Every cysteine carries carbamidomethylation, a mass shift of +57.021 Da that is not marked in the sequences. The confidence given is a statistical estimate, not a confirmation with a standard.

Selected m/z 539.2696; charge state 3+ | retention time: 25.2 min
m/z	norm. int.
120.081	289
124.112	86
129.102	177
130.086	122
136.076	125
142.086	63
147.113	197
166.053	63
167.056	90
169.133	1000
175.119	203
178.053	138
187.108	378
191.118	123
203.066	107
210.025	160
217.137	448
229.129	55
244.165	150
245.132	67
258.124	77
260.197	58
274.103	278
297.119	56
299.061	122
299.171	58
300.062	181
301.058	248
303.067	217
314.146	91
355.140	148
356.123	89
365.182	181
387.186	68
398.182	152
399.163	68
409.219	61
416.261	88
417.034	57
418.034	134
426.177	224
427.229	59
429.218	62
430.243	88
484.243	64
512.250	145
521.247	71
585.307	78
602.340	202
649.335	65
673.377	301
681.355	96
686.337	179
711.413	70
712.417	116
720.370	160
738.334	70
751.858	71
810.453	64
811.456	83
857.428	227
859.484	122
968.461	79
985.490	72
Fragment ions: 147.113 (y1 +K), 260.197 (y2 +L), 649.335 (y5 +QCT), 720.370 (y6 +A), 857.428 (y7 +H), 429.218 (y7++), 985.490 (y8 +Q), 585.307 (y10++ +AL), 686.337 (y12++ +SD), 751.858 (y13++ +M), 245.132 (b2 +LM), 129.102 (y1-H2O), 130.086 (y1-NH3), 968.461 (y8-NH3), 217.137 (a2), 274.103 (int SDA), 387.186 (int SDAL)
Proposed peptide: LMSDALQHAQCTLK (99%)
Elemental formula: C67H114N20O22S2
Precursor mass error: +0.7 ppm
Intensity explained: 26%
Bond coverage: 9 of 13
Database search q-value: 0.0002
Protein: NACHT, LRR and PYD domains-containing protein 14 (NLRP14, Q86W24)
Position in protein: 862-875
Species: Homo sapiens

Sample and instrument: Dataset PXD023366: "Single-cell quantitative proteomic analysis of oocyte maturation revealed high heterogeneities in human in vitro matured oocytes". Sampled organism(s): Homo sapiens. Single-cell label-free proteomics compared human oocytes at the germinal vesicle (immature) stage with metaphase II oocytes matured in vitro or in vivo, to describe protein changes during maturation and heterogeneity of in vitro matured oocytes. Several oocytes were often taken from the same donor. Sample details: material: oocyte (single cell); time: metaphase II; treatment: in vitro maturation. Digest: trypsin. The instrument in this experiment was Q Exactive HF; ions were fragmented by HCD.